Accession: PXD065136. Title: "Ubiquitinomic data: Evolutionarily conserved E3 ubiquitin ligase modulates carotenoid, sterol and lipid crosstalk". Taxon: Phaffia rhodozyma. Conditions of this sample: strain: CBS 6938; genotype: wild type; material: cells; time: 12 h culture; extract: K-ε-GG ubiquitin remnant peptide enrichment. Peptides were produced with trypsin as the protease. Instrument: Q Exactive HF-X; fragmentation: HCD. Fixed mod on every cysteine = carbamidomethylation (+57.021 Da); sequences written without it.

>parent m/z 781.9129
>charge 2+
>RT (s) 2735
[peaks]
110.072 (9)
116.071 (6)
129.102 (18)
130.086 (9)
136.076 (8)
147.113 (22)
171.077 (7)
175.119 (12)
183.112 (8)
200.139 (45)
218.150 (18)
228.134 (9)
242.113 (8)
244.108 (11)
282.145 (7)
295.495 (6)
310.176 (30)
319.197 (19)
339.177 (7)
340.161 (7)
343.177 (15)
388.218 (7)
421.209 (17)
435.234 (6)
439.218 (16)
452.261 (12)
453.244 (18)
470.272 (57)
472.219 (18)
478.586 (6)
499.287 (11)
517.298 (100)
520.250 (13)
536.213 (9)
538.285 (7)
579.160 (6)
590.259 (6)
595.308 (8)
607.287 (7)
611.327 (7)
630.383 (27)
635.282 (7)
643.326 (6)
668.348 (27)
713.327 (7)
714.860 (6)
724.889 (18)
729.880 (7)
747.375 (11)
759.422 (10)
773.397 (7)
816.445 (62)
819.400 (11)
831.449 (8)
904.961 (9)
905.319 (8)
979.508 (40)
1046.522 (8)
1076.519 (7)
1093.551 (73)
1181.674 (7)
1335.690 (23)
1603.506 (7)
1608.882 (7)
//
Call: NLK[+114.0429]NYGELPTTAK
Chance of being right: 0.99
Precursor error: +0.8 ppm
Explained intensity: 66%
Cleavages seen: 11 of 12
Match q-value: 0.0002
Protein: Eukaryotic translation initiation factor 1a (A0A0F7SUJ6)
Protein positions: 102-114
Species: Phaffia rhodozyma
Measured neutral mass: 1561.811 Da
Order not shown by the fragments: P9-T10
Ion assignments:
- y1-H2O, 129.102
- y1-NH3, 130.086
- imm Y, 136.076
- y1, 147.113
- a2, 200.139
- y2, 218.150
- b2, 228.134
- y3, 319.197
- b3-H2O, 452.261
- b3-NH3, 453.244
- b3, 470.272
- y5-H2O, 499.287
- y5, 517.298
- int(K[+114.0429]NY), 520.250
- y6, 630.383
- y11^2, 668.348
- y12^2, 724.889
- b5, 747.375
- y7, 759.422
- precursor-NH3^2, 773.397
- y8, 816.445
- y9, 979.508
- b8, 1046.522
- y10-NH3, 1076.519
- y10, 1093.551
- y11, 1335.690